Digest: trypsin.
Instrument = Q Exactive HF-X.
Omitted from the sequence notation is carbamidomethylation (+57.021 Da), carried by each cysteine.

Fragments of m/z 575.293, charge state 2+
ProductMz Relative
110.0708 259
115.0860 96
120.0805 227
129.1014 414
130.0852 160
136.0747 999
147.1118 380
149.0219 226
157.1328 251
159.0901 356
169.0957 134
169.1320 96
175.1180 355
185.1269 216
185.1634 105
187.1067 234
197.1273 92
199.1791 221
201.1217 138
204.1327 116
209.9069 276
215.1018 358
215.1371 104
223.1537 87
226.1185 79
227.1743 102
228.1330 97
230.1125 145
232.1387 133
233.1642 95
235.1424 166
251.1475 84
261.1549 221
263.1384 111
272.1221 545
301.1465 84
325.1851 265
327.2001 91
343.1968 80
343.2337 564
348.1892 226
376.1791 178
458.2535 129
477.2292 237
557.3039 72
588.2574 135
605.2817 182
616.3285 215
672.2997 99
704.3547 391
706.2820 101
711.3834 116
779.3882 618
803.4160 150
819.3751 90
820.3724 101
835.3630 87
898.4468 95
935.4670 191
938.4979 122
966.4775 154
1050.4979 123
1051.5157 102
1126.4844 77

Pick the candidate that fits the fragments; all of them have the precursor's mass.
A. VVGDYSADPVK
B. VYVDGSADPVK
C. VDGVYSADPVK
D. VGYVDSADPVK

Best fit: C

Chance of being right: 0.99
Interpreted peaks:
129.1014,y1-H2O
130.0852,y1-NH3
136.0747,imm. Y
147.1118,y1
187.1067,a2
215.1018,b2
272.1221,b3
343.2337,y3
458.2535,y4
616.3285,y6
779.3882,y7
935.4670,y9
1050.4979,y10